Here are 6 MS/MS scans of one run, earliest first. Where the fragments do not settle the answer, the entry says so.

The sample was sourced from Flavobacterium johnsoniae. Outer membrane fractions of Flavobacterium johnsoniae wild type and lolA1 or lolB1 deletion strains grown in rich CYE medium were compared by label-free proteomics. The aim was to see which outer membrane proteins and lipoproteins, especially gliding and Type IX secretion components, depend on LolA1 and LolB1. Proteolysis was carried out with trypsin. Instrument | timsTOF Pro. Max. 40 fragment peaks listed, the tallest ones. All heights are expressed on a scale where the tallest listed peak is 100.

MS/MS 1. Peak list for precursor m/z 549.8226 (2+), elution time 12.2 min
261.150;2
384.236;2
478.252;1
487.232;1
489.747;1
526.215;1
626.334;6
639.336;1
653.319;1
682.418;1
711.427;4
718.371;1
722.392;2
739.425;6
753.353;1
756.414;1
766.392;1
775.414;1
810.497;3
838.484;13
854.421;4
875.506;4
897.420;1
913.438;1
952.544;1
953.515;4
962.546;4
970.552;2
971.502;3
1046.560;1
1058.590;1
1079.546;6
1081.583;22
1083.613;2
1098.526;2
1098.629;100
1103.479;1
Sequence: not identified
Neutral mass: 1097.631 Da

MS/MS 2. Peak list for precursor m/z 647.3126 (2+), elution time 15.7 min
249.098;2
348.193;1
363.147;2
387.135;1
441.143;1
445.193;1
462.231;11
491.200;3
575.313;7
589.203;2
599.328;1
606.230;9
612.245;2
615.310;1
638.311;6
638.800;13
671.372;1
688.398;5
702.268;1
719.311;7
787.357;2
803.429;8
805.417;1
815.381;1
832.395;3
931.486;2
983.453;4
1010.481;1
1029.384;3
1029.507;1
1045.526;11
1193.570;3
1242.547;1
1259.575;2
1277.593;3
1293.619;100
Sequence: SM[+15.9949]QEVLQNNSK 0.25
Neutral mass: 1292.611 Da
Marked peaks: 1293.619 = parent, 638.800 = parent-NH3++, 462.231 = y4, 638.311 = parent-H2O++, 832.395 = b7, 931.486 = y8, 615.310 = parent-CH4SO++, 348.193 = y3

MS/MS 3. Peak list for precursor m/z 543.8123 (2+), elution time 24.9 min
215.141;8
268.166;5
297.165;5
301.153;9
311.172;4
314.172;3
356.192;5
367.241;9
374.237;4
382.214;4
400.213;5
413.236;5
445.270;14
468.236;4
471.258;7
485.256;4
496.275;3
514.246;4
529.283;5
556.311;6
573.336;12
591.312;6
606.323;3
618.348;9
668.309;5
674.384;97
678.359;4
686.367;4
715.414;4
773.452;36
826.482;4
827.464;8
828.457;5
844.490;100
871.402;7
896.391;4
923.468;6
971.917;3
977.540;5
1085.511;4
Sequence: unidentified
Neutral mass: 1085.610 Da

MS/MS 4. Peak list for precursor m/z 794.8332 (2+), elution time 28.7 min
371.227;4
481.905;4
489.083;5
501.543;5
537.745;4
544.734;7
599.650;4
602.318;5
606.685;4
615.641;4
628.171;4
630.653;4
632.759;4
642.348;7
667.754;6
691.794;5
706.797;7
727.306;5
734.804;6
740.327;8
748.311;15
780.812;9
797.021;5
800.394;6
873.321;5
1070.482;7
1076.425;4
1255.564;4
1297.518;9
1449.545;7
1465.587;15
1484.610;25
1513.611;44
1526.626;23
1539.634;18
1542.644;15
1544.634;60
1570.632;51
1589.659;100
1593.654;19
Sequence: none found
Neutral mass: 1587.652 Da

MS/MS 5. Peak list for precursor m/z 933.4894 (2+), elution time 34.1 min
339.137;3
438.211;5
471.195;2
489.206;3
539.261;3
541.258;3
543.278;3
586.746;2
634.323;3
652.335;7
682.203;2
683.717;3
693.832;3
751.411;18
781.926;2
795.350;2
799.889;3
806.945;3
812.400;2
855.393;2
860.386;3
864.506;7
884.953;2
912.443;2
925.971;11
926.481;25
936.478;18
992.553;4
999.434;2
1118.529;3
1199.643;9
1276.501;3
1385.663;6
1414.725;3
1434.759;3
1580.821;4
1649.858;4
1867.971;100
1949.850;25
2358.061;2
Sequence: not identified
Neutral mass: 1864.964 Da

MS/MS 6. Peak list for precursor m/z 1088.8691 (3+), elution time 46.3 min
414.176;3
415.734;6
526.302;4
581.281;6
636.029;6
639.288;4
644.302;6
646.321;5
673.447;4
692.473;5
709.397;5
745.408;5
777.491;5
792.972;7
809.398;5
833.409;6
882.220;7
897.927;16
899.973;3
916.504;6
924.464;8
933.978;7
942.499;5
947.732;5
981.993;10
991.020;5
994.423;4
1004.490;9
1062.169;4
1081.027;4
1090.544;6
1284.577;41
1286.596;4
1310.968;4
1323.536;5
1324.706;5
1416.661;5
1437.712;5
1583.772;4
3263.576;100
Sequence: VRGTYAQVGNDIYPFISVPTNYYPNGSGSK 0.60
Neutral mass: 3263.585 Da
Marked peaks: 1284.577 = y12, 981.993 = b18-H2O++, 581.281 = b11++, 991.020 = b18++, 646.321 = y7, 1437.712 = b13, 1583.772 = y15